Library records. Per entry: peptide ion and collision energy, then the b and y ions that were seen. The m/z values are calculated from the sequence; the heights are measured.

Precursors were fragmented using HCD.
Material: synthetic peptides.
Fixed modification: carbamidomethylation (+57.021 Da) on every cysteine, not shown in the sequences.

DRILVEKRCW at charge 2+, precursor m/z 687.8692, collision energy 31
272.135|7 = b2
365.128|5 = y2
385.219|2 = b3
495.763|2 = y7 2+
498.303|2 = b4
505.809|11 = b8 2+
521.229|2 = y3
552.305|2 = y8 2+
585.824|5 = b9 2+
597.372|3 = b5
630.356|100 = y9 2+
649.324|25 = y4
726.414|22 = b6
778.366|5 = y5
854.509|3 = b7
877.435|4 = y6
990.519|5 = y7
1103.603|8 = y8

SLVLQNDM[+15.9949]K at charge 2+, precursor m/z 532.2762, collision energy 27
147.113|3 = y1
201.123|94 = b2
294.148|11 = y2
300.192|47 = b3
326.142|2 = y5 2+
382.684|9 = y6 2+
409.175|5 = y3
413.276|5 = b4
432.218|24 = y7 2+
488.760|2 = y8 2+
523.218|20 = y4
651.277|47 = y5
764.361|100 = y6
863.429|72 = y7

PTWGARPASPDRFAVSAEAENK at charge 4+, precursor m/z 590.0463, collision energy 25
199.108|21 = b2
261.156|7 = y2
589.969|14 = b17 3+
658.333|21 = y19 3+
720.363|100 = b13 2+
754.042|50 = y21 3+

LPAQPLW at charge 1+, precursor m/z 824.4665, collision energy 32
205.097|20 = y1
211.144|88 = b2
282.181|33 = b3
318.181|34 = y2
410.240|100 = b4
415.234|76 = y3
507.293|20 = b5
620.377|17 = b6
711.382|13 = y6

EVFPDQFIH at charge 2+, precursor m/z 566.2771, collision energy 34
156.077|61 = y1
229.118|70 = b2
269.161|25 = y2
378.687|100 = y6 2+
416.229|15 = y3
452.222|26 = y7 2+
544.288|19 = y4
659.315|42 = y5
756.367|95 = y6
903.436|27 = y7

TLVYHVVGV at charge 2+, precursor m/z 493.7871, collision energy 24
118.086|6 = y1
175.108|28 = y2
215.139|63 = b2
274.176|4 = y3
314.207|8 = b3
357.203|5 = b6 2+
373.245|1 = y4
386.721|5 = y7 2+
406.737|2 = b7 2+
435.248|3 = b8 2+
443.263|4 = y8 2+
510.303|7 = y5
614.330|5 = b5
673.367|28 = y6
713.398|14 = b6
772.435|100 = y7
812.466|29 = b7
869.488|10 = b8
885.519|4 = y8